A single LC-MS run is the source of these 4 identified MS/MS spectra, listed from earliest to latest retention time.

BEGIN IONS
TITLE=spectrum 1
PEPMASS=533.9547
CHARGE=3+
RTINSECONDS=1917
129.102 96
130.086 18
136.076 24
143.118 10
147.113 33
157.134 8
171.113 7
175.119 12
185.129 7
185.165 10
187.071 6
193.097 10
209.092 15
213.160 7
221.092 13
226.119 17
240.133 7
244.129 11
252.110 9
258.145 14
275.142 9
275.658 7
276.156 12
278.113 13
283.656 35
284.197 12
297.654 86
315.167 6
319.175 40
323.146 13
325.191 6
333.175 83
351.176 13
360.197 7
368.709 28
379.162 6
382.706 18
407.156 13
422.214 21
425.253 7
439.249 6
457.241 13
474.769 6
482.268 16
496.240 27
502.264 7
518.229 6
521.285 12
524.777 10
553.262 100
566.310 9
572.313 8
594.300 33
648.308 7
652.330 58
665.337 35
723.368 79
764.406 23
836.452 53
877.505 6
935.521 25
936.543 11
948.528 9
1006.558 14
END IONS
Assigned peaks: y1-H2O = 129.10 | y1-NH3 = 130.09 | immonium Y = 136.08 | internal-AV-CO = 143.12 | y1 = 147.11 | internal-LA-CO = 157.13 | internal-AV = 171.11 | internal-LA = 185.13 | internal-VL-CO = 185.17 | internal-GE = 187.07 | internal-GY-CO = 193.10 | internal-VL = 213.16 | internal-GY = 221.09 | b2-H2O = 226.12 | b2 = 244.13 | internal-NH = 252.11 | y2-H2O = 258.15 | y2 = 276.16 | internal-GYG = 278.11 | internal-AVL = 284.20 | b5(2+) = 297.65 | y3-H2O = 315.17 | internal-NHA = 323.15 | b3-H2O = 325.19 | y3 = 333.18 | internal-VNH = 351.18 | b7(2+) = 382.71 | internal-GYGE = 407.16 | internal-VNHA = 422.21 | b8(2+) = 439.25 | b4 = 457.24 | b9(2+) = 474.77 | y4 = 496.24 | y5 = 553.26 | y11(2+) = 572.31 | b5 = 594.30 | b6-NH3 = 648.31 | y6 = 652.33 | b6 = 665.34 | y7 = 723.37 | b7 = 764.41 | y8 = 836.45 | y9 = 935.52 | b9 = 948.53 | y10 = 1006.56
Plausible peptides:
- DKVNHAVLAVGYGEK (99%)
Molecular formula: C71H114N20O22 | Theoretical neutral mass: 1598.8417 Da | Bond coverage: 12 of 14 | Taxon: Homo sapiens

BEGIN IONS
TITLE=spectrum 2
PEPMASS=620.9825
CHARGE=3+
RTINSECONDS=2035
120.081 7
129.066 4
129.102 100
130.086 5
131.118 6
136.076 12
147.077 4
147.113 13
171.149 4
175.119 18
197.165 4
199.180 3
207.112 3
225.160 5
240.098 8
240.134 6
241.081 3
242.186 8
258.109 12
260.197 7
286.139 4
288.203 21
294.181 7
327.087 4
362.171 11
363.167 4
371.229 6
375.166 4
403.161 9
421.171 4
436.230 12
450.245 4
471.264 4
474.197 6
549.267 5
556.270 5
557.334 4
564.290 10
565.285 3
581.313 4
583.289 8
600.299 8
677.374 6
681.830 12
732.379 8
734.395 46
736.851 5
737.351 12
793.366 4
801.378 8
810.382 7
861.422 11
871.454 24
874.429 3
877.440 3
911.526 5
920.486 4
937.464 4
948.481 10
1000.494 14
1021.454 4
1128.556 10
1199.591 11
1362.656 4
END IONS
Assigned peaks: immonium F = 120.08 | immonium Y = 136.08 | y1 = 175.12 | b2-NH3 = 225.16 | internal-EQ-H2O = 240.10 | b2 = 242.19 | internal-EQ = 258.11 | internal-QYA = 363.17 | b3 = 371.23 | internal-EQY-H2O = 403.16 | internal-EQY = 421.17 | y7(2+) = 436.23 | y3 = 450.25 | internal-KEQY = 549.27 | y9-NH3(2+) = 556.27 | y4 = 564.29 | y14(3+) = 583.29 | y10(2+) = 600.30 | y5 = 677.37 | y11(2+) = 681.83 | y6 = 734.40 | y12-H2O(2+) = 736.85 | y12-NH3(2+) = 737.35 | y13-H2O(2+) = 801.38 | y13(2+) = 810.38 | y7 = 871.45 | y14(2+) = 874.43 | y8 = 1000.49 | y9 = 1128.56 | y10 = 1199.59 | y11 = 1362.66
Plausible peptides:
- LKEQYAQEHGLNFQR (99%)
Molecular formula: C82H125N25O25 | Theoretical neutral mass: 1859.9278 Da | Bond coverage: 13 of 14 | Taxon: Homo sapiens

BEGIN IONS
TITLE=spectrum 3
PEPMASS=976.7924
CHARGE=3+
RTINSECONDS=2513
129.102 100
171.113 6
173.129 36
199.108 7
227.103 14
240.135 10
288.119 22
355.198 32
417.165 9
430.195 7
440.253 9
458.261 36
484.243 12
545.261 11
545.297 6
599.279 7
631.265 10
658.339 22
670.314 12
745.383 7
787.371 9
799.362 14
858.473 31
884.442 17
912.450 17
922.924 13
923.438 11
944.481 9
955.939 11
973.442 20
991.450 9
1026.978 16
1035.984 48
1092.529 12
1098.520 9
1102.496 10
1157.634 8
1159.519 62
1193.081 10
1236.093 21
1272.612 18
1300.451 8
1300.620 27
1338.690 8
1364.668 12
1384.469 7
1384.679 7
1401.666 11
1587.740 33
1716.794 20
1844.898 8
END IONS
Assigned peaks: a2 = 173.13 | b4-H2O = 440.25 | b4 = 458.26 | b5 = 545.30 | y6 = 631.27 | b7 = 745.38 | y7 = 787.37 | b8 = 858.47 | y17(2+) = 922.92 | y9 = 973.44 | y19-H2O(2+) = 1026.98 | y19(2+) = 1035.98 | y20(2+) = 1092.53 | y10 = 1102.50 | y11 = 1159.52 | y23(2+) = 1236.09 | y12 = 1272.61 | y24(2+) = 1300.62 | y25(2+) = 1364.67 | b25(2+) = 1384.68
Plausible peptides:
- SLKESEALPEKEGEELGEGERPEEDAA (90%)
Molecular formula: C121H194N32O52 | Theoretical neutral mass: 2927.3520 Da | Bond coverage: 14 of 26 | Taxon: Homo sapiens

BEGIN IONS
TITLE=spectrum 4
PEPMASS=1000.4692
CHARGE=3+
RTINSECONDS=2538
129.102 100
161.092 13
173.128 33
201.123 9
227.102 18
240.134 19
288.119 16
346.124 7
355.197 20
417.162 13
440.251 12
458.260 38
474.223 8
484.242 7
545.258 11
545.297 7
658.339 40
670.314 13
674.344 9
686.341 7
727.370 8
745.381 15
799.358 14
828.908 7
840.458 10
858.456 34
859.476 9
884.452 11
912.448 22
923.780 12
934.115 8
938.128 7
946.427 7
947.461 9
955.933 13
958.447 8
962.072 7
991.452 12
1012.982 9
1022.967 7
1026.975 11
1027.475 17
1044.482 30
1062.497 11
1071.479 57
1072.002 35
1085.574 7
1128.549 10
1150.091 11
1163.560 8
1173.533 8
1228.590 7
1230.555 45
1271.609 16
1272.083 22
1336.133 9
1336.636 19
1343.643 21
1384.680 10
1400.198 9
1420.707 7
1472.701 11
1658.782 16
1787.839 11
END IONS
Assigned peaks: y2 = 161.09 | a2 = 173.13 | b2 = 201.12 | internal-SEA = 288.12 | internal-ESE = 346.12 | internal-ESEA = 417.16 | b4-H2O = 440.25 | b4 = 458.26 | internal-KESE = 474.22 | internal-PEKE = 484.24 | b5 = 545.30 | internal-PEKEGE = 670.31 | b6 = 674.34 | b7-H2O = 727.37 | b7 = 745.38 | b15(2+) = 828.91 | b8-H2O = 840.46 | b8 = 858.46 | y18(2+) = 958.45 | y19(2+) = 1022.97 | y10 = 1044.48 | b20-H2O(2+) = 1062.50 | y20(2+) = 1071.48 | y22(2+) = 1163.56 | y11 = 1173.53 | y12 = 1230.56 | y24(2+) = 1271.61 | y13 = 1343.64
Plausible peptides:
- SLKESEALPEKEGEELGEGERPEEDAAA (90%)
Molecular formula: C124H199N33O53 | Theoretical neutral mass: 2998.3891 Da | Bond coverage: 13 of 27 | Taxon: Homo sapiens

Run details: Material from Homo sapiens was analysed. Method used for fragmentation: HCD.